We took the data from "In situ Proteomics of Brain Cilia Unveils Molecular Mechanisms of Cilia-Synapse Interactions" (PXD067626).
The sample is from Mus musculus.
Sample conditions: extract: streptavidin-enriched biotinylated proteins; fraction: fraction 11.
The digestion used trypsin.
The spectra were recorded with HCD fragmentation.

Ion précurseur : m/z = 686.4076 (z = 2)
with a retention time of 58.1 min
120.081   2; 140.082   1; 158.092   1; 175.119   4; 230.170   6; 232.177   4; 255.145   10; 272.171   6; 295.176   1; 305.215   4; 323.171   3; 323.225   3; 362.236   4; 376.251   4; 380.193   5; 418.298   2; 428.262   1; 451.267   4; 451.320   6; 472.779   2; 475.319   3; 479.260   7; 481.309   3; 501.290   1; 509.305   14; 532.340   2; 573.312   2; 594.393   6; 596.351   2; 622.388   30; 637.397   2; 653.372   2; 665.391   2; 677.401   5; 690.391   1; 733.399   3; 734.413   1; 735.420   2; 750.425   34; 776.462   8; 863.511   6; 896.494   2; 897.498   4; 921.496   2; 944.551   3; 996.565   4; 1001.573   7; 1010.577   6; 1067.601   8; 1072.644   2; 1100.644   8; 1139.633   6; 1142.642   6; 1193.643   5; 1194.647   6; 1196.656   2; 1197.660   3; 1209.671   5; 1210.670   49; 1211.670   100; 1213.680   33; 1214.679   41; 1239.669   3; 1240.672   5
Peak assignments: 175.119 = y1 +R, 272.171 = y2 +P, 428.262 = y4 +GV, 596.351 = y6 +PA, 653.372 = y7 +G, 750.425 = y8 +P, 863.511 = y9 +L, 1010.577 = y10 +F, 362.236 = b1 +[TMTpro]-G, 509.305 = b2 +F, 622.388 = b3 +L, 776.462 = b5 +PG, 944.551 = b7 +PA, 1001.573 = b8 +G, 1100.644 = b9 +V, 158.092 = y1-NH3, 255.145 = y2-NH3, 733.399 = y8-NH3, 481.309 = a2, 594.393 = a3, 1072.644 = a9, 677.401 = p-H2O(2+), 323.171 = PGPA internal, 380.193 = PGPAG internal, 479.260 = PGPAGV internal, 120.081 = Imm-F, 305.215 = intact tag
Best match: [TMTpro]-GFLPGPAGVPR - confident
Modifications: a TMTpro tag on the N-terminus
Monoisotopic mass: 1370.7995 Da
Precursor error: +0.8 ppm
Species: Mus musculus
Stretches of unproven order: P6-A7